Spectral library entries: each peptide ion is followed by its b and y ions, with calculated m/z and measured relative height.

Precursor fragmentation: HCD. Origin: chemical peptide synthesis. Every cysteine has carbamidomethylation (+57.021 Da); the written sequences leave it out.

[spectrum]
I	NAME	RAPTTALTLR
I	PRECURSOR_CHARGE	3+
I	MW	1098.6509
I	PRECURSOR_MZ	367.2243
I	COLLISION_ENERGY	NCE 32
peak 175.119 57 = y_1
peak 195.129 1 = y_3^2
peak 228.146 63 = b_2
peak 251.671 1 = y_4^2
peak 288.203 23 = y_2
peak 325.198 2 = b_3
peak 389.251 100 = y_3
peak 426.246 21 = b_4
peak 502.335 79 = y_4
peak 527.294 29 = b_5
peak 573.372 42 = y_5
peak 598.331 29 = b_6
peak 674.420 9 = y_6
peak 711.415 1 = b_7

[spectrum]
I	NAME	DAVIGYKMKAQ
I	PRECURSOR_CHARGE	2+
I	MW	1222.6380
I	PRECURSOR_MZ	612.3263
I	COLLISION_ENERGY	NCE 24
peak 147.076 33 = y_1
peak 187.071 29 = b_2
peak 218.114 27 = y_2
peak 286.140 100 = b_3
peak 346.208 10 = y_3
peak 384.707 1 = y_6^2
peak 399.224 19 = b_4
peak 413.218 12 = y_7^2
peak 456.245 11 = b_5
peak 469.760 76 = y_8^2
peak 477.249 12 = y_4
peak 503.773 1 = b_9^2
peak 519.294 42 = y_9^2
peak 539.292 13 = b_10^2
peak 554.813 25 = y_10^2
peak 605.344 22 = y_5
peak 619.309 8 = b_6
peak 747.404 1 = b_7
peak 768.407 18 = y_6
peak 825.429 88 = y_7
peak 878.444 6 = b_8
peak 938.513 41 = y_8
peak 1006.539 14 = b_9
peak 1037.581 2 = y_9
peak 1077.576 18 = b_10

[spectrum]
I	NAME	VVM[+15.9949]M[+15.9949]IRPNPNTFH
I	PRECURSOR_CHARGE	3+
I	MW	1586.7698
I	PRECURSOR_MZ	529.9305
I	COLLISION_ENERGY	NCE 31
peak 156.077 100 = y_1
peak 199.144 31 = b_2
peak 303.145 19 = y_2
peak 346.180 7 = b_3
peak 404.193 6 = y_3
peak 491.746 9 = y_8^2
peak 548.288 17 = y_9^2
peak 615.289 17 = y_5
peak 621.806 25 = y_10^2
peak 695.324 77 = y_11^2
peak 744.858 15 = y_12^2
peak 826.384 8 = y_7

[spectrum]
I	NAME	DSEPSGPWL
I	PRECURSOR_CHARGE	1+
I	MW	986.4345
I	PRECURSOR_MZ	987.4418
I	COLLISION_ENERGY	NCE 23
peak 415.234 29 = y_3
peak 472.255 14 = y_4
peak 656.340 100 = y_6
peak 785.383 5 = y_7
peak 856.347 25 = b_8